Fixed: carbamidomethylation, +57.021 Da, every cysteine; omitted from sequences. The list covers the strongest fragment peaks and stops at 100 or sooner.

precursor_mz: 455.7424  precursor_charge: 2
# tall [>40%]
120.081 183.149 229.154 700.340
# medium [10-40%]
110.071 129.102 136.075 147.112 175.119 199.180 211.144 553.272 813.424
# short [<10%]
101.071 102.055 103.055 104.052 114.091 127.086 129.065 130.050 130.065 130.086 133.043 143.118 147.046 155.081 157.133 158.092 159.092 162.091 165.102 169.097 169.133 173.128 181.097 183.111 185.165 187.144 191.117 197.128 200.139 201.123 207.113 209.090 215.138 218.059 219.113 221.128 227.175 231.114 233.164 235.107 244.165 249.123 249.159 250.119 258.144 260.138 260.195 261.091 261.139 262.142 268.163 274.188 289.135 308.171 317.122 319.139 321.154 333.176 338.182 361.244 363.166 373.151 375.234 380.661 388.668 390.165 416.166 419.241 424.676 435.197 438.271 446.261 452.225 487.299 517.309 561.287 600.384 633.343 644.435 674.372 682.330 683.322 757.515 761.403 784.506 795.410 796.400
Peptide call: PIFTNYR
Posterior probability: 0.99
Calculated monoisotopic mass: 909.4709 Da | Precursor error: -0.7 ppm | Matched intensity: 51% | Bond coverage: 6 of 6 | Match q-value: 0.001 | Precursor neutral mass: 909.470 Da
Assigned peaks:
- 175.12: y1
- 338.18: y2
- 452.23: y3
- 553.27: y4
- 700.34: y5
- 813.42: y6
- 211.14: b2
- 158.09: y1-NH3
- 321.15: y2-NH3
- 435.20: y3-NH3
- 682.33: y5-H2O
- 795.41: y6-H2O
- 796.40: y6-NH3
- 183.15: a2
- 221.13: internal FT-CO
- 231.11: internal FT-H2O
- 249.12: internal FT
- 363.17: internal FTN
- 120.08: imm. F
- 136.08: imm. Y

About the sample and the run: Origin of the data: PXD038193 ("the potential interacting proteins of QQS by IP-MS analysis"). The specimen is from Arabidopsis thaliana. Conditions of this sample: material: anthers; time: flower stage 12-15; genotype: QQS overexpression (35S:QQS-GFP); extract: anti-GFP immunoprecipitation. Protein digestion was performed with trypsin. Tandem mass spectra were obtained on LTQ by means of HCD fragmentation.